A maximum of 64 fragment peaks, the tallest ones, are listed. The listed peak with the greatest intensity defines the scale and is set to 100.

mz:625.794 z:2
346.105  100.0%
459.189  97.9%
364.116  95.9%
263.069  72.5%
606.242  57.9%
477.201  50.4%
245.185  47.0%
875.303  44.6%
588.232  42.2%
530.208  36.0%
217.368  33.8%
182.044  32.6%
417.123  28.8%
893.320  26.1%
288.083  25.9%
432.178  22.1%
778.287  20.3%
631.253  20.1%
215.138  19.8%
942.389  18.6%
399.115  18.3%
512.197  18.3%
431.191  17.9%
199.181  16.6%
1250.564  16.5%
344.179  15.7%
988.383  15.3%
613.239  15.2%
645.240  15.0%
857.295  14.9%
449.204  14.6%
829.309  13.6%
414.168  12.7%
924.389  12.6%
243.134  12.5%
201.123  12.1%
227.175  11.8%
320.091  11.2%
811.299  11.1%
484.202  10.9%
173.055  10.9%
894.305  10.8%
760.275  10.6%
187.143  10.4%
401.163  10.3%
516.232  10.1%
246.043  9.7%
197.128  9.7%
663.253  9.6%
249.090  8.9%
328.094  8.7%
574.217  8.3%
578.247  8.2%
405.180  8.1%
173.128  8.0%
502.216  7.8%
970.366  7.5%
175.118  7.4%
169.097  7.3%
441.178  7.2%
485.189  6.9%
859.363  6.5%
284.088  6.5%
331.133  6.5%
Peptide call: DM(ox)TLEGDDLIL
Probability: 0.99
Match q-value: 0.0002
Protein match: Pyruvate carboxylase, mitochondrial (PC, P11498)
Species: Homo sapiens
Precursor neutral mass: 1249.573 Da
Matched peaks:
  245.185 y2
  263.069 b2
  364.116 b3
  477.201 b4
  606.242 b5
  778.287 b7
  893.320 b8
  227.175 y2-H2O
  346.105 b3-H2O
  459.189 b4-H2O
  588.232 b5-H2O
  760.275 b7-H2O
  875.303 b8-H2O
  988.383 b9-H2O
  449.204 a4
  578.247 a5
  173.055 int. GD
  187.143 int. TL-CO
  197.128 int. TL-H2O
  215.138 int. TL
  243.134 int. LE
  249.090 int. M(ox)T
  288.083 int. GDD
  344.179 int. TLE
  401.163 int. GDDL
  417.123 int. EGDD

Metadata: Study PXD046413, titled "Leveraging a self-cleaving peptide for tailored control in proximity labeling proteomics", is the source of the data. The sample is from Homo sapiens. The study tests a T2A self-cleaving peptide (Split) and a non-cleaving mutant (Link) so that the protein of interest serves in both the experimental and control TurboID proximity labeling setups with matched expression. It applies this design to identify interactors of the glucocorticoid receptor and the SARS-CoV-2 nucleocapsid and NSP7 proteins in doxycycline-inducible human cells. Digestion of the proteins employed trypsin. Data acquired on Q Exactive HF. Fragment peaks have been charge-reduced to 1+ wherever their charge could be determined.